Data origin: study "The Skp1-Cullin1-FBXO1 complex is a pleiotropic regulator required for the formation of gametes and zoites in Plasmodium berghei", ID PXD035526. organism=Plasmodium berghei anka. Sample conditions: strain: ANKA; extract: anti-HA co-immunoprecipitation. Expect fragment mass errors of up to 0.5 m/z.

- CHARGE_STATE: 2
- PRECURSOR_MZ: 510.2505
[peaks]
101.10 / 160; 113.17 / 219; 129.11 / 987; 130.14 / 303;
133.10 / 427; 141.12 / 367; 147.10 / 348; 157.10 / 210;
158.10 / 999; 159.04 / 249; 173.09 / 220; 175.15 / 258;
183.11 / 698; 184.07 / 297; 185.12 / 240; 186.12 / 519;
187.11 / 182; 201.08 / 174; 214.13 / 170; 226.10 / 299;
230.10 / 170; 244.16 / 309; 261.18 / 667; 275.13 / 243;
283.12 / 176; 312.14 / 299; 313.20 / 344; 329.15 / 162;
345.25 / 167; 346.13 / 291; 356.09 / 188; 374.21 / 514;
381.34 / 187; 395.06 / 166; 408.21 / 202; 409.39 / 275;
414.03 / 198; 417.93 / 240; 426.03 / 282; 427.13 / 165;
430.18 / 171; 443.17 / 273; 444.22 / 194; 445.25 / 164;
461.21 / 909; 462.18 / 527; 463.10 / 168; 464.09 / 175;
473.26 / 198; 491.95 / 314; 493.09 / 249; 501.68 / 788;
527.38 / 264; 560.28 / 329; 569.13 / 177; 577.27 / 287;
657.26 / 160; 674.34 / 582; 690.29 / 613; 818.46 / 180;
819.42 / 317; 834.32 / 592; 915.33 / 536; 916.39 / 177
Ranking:
#1 NAC(+57.02)NVSINK [99%]
Error: -0.1 ppm
Explained intensity: 35%
Neutral mass: 1018.486 Da
Order taken from the database: N1-A2
Interpreted peaks:
y1-H2O: 129.11
y1: 147.10
a2: 158.10
b2: 186.12
y2: 261.18
b3: 346.13
y3: 374.21
y7++: 417.93
b4-NH3 or y4-H2O: 443.17
y4: 461.21
y5: 560.28
y6: 674.34
y7: 834.32